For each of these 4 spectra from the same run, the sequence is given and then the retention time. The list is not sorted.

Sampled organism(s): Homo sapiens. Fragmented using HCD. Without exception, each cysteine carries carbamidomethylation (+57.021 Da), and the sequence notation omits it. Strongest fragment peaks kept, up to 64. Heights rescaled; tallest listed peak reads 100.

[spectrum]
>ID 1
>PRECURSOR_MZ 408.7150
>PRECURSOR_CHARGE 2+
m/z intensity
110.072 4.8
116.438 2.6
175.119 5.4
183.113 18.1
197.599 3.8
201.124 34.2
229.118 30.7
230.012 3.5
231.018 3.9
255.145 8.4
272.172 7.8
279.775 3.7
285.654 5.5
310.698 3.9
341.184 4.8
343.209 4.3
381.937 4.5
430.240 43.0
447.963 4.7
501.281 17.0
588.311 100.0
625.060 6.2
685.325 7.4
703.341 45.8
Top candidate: LDSASAPR - 99%
Fragment matches:
| m/z | ion |
|---|---|
| 175.119 | y1 |
| 201.124 | a2 |
| 229.118 | b2 |
| 255.145 | y2-17 |
| 272.172 | y2 |
| 285.654 | y6-18(2+) |
| 343.209 | y3 |
| 430.240 | y4 |
| 501.281 | y5 |
| 588.311 | y6 |
| 685.325 | y7-18 |
| 703.341 | y7 |
Retention time: 28.2 min

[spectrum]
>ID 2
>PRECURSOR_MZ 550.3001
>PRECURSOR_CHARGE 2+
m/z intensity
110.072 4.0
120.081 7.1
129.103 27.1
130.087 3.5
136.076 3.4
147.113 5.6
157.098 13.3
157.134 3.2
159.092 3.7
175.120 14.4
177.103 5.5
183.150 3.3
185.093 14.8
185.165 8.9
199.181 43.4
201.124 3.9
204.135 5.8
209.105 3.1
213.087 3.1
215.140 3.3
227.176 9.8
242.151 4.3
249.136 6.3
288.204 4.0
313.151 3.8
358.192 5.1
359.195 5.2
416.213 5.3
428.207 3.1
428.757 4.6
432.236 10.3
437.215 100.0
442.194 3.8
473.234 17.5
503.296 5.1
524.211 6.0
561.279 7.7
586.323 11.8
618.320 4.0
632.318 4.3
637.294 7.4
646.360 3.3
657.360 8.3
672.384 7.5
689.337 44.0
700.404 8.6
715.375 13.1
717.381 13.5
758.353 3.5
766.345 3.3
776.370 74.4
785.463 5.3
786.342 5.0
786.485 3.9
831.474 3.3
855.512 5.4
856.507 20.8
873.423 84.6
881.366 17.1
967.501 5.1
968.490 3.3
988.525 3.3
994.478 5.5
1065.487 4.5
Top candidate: LIPSGAEWAR - 99%
Fragment matches:
| m/z | ion |
|---|---|
| 157.098 | internal-PS-28 |
| 159.092 | immonium W |
| 175.120 | y1 |
| 185.093 | internal-PS |
| 199.181 | a2 |
| 227.176 | b2 |
| 313.151 | internal-PSGA |
| 428.207 | y8-18(2+) |
| 432.236 | y3 |
| 437.215 | y8(2+) |
| 442.194 | internal-PSGAE |
| 561.279 | y4 |
| 632.318 | y5 |
| 689.337 | y6 |
| 758.353 | y7-18 |
| 776.370 | y7 |
| 873.423 | y8 |
| 968.490 | y9-18 |
Retention time: 44.3 min

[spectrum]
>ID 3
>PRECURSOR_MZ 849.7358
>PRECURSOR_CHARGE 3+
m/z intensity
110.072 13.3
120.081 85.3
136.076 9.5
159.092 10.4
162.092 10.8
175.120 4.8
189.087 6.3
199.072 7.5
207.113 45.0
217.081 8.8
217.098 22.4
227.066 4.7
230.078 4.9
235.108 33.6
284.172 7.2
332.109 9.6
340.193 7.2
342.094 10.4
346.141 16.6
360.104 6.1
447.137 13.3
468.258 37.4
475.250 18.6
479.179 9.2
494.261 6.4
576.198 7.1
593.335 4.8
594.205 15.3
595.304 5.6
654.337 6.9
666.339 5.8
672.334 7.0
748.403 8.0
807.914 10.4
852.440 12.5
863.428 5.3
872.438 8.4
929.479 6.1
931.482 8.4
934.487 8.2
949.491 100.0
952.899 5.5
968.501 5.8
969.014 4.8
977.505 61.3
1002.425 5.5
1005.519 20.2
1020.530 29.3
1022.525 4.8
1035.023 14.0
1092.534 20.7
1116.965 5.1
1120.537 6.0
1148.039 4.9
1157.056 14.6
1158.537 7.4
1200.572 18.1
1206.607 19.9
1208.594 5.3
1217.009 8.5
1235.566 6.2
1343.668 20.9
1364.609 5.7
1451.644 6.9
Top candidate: FSEDDPLEATVHWAPPTWPSHK - 99%
Fragment matches:
| m/z | ion |
|---|---|
| 110.072 | immonium H |
| 120.081 | immonium F |
| 159.092 | immonium W |
| 189.087 | internal-SE-28 |
| 199.072 | internal-SE-18 |
| 207.113 | a2 |
| 217.081 | internal-SE |
| 217.098 | b2-18 |
| 235.108 | b2 |
| 284.172 | y2 |
| 332.109 | internal-SED |
| 342.094 | internal-EDD-18 |
| 346.141 | b3-18 |
| 360.104 | internal-EDD |
| 447.137 | internal-SEDD |
| 468.258 | y4 |
| 475.250 | y8(2+) |
| 479.179 | b4 |
| 576.198 | b5-18 |
| 594.205 | b5 |
| 654.337 | y5 |
| 672.334 | y11(2+) |
| 807.914 | y14(2+) |
| 852.440 | y7 |
| 863.428 | y15-18(2+) |
| 872.438 | y15(2+) |
| 931.482 | y8-18 |
| 949.491 | y8 |
| 968.501 | y17-18(2+) |
| 977.505 | y17(2+) |
| 1020.530 | y9 |
| 1035.023 | y18(2+) |
| 1092.534 | y19(2+) |
| 1148.039 | y20-18(2+) |
| 1157.056 | y20(2+) |
| 1200.572 | y21(2+) |
| 1206.607 | y10 |
| 1343.668 | y11 |
Retention time: 54.6 min

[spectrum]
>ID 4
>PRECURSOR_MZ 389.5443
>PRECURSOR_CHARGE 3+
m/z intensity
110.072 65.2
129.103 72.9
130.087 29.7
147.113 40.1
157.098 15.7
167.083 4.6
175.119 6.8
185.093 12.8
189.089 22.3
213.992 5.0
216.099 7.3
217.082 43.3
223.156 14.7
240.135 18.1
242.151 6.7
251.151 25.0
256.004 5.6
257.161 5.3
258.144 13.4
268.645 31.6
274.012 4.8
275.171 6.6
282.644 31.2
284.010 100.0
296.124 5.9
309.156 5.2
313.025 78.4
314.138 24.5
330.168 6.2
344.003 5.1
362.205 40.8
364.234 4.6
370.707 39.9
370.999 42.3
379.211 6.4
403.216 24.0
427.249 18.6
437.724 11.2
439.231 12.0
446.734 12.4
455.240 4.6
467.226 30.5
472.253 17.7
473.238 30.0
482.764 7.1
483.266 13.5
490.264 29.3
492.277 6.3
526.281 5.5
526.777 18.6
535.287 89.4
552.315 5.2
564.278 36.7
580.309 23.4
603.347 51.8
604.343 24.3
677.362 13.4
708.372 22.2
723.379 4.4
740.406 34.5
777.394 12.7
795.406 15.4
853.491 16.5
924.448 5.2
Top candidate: PSELHLQSQK - 99%
Fragment matches:
| m/z | ion |
|---|---|
| 110.072 | immonium H |
| 129.103 | y1-18 |
| 130.087 | y1-17 |
| 147.113 | y1 |
| 157.098 | a2 |
| 167.083 | b2-18 |
| 185.093 | b2 |
| 189.089 | internal-SE-28 |
| 216.099 | internal-QS |
| 217.082 | internal-SE |
| 223.156 | internal-LH-28 |
| 242.151 | internal-LQ |
| 251.151 | internal-LH |
| 257.161 | y2-18 |
| 258.144 | y2-17 |
| 275.171 | y2 |
| 282.644 | b5(2+) |
| 296.124 | b3-18 |
| 314.138 | b3 |
| 330.168 | internal-SEL |
| 362.205 | y3 |
| 364.234 | internal-LHL |
| 370.707 | y6(2+) |
| 379.211 | internal-HLQ |
| 403.216 | b7(2+) |
| 427.249 | y7(2+) |
| 437.724 | b8-18(2+) |
| 446.734 | b8(2+) |
| 467.226 | internal-SELH |
| 472.253 | y4-18 |
| 473.238 | y4-17 |
| 482.764 | y8-18(2+) |
| 490.264 | y4 |
| 526.281 | y9-18(2+) |
| 526.777 | y9-17(2+) |
| 535.287 | y9(2+) |
| 564.278 | b5 |
| 603.347 | y5 |
| 677.362 | b6 |
| 723.379 | y6-17 |
| 740.406 | y6 |
| 853.491 | y7 |
Retention time: 33.0 min